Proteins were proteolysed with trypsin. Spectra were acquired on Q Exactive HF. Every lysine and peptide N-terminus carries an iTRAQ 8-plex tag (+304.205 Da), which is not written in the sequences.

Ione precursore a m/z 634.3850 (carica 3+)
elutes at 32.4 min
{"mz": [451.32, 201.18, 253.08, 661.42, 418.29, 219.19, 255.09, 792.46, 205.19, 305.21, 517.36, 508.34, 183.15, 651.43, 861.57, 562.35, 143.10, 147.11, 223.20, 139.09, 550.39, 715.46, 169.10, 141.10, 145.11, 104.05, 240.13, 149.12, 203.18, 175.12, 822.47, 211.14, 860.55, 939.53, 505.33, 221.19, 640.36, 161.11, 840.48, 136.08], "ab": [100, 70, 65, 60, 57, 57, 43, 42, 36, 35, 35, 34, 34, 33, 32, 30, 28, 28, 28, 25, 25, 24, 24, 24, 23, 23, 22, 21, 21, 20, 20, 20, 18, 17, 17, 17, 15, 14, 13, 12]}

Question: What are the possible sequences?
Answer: {"TVGVMFTPLTVK": "very high, 99%"}

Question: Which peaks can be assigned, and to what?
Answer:
| m/z | ion |
|---|---|
| 451.32 | y1 |
| 550.39 | y2 |
| 651.43 | y3 |
| 861.57 | y5 |
| 505.33 | b2 |
| 562.35 | b3 |
| 661.42 | b4 |
| 792.46 | b5 |
| 939.53 | b6 |
| 104.05 | M immonium |
| 305.21 | tag ion |

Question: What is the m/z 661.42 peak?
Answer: m/z 661.42 is b4: the first 4 residues (TVGV), charge 1+.